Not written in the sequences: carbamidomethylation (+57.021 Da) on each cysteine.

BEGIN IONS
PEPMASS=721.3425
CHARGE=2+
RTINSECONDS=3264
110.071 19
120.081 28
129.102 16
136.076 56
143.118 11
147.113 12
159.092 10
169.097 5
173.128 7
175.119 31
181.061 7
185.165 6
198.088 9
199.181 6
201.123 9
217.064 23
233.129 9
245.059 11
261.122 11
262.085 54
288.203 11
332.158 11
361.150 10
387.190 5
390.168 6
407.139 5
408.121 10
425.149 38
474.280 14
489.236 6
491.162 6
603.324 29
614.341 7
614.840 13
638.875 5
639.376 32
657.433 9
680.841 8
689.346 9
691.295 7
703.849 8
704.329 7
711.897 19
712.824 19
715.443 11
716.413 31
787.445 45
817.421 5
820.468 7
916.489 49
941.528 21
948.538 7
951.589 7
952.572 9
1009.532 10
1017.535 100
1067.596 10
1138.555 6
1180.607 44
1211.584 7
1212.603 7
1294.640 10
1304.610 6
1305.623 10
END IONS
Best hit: M[+15.9949]NYTEAIEWLR - 99%
Calculated mass: 1440.6708 Da; Explained intensity: 57%; Cleavages seen: 10 of 10; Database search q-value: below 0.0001; Neutral mass: 1440.670 Da; Order taken from the database: none
Labelled peaks:
- y1, 175.119
- y2, 288.203
- y3, 474.280
- y4, 603.324
- y5, 716.413
- y6, 787.445
- y7, 916.489
- y8, 1017.535
- y9, 1180.607
- y10, 1294.640
- b2, 262.085
- b3, 425.149
- b2-CH4SO, 198.088
- b2-NH3, 245.059
- b3-CH4SO, 361.150
- b3-H2O, 407.139
- b3-NH3, 408.121
- precursor-CH4SO++, 689.346
- precursor-NH3++, 712.824
- imm(Y), 136.076
- imm(W), 159.092

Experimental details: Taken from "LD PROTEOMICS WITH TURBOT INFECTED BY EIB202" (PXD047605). The sample derives from Scophthalmus maximus. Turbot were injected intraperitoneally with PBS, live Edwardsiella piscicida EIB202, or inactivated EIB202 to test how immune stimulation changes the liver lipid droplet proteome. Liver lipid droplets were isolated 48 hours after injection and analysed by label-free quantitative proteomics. Sample details: material: liver lipid droplets; time: 48 hours post-injection; treatment: PBS injection (control). The sample was digested using trypsin. Precursors were fragmented using HCD; instrument: Q Exactive HF.